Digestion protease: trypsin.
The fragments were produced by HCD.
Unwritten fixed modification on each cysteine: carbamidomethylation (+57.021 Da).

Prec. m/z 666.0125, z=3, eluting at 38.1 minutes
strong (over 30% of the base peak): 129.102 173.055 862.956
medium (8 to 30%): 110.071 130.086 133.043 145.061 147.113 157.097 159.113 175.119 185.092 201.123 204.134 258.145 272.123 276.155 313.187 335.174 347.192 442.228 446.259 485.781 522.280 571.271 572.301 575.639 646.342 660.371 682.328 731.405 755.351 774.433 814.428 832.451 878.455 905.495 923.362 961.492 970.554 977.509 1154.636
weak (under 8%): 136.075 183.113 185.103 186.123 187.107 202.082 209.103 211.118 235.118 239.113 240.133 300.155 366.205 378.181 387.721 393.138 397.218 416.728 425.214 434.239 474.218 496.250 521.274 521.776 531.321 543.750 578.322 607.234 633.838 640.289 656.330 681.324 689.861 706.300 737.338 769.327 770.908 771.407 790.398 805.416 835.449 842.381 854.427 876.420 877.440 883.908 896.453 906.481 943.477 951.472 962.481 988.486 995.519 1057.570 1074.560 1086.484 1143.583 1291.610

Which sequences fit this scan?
{"[Carbamyl]-EVPSKEEPSPVKAEVAEK": "almost certain, 99%"}

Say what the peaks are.
y(1) = 147.113; y(2) = 276.155; y(3) = 347.192; y(4) = 446.259; y(6) = 646.342; y(7) = 774.433; y(7)^2 = 387.721; y(9) = 970.554; y(9)^2 = 485.781; y(11) = 1154.636; y(14)^2 = 770.908; y(15)^2 = 814.428; y(16)^2 = 862.956; y(16)^3 = 575.639; b(1) = 173.055; b(2) = 272.123; b(7) = 842.381; y(1)-18 = 129.102; y(1)-17 = 130.086; y(2)-18 = 258.145; y(12)-17^2 = 633.838; y(15)-18^2 = 805.416; a(1) = 145.061; int(AEV) = 300.155; int(PSK) = 313.187; int(PSKE) = 442.228; int(SKEE) = 474.218; int(PSKEE) = 571.271; y(14)^2 isotope = 771.407
Further peaks fit a co-eluting peptide: SVTHANALTVMGK (2+, m/z 664.85): b(2) = 187.107; y(2) = 204.134; y(3) = 335.174; b(4) = 425.214; y(4) = 434.239; b(5) = 496.250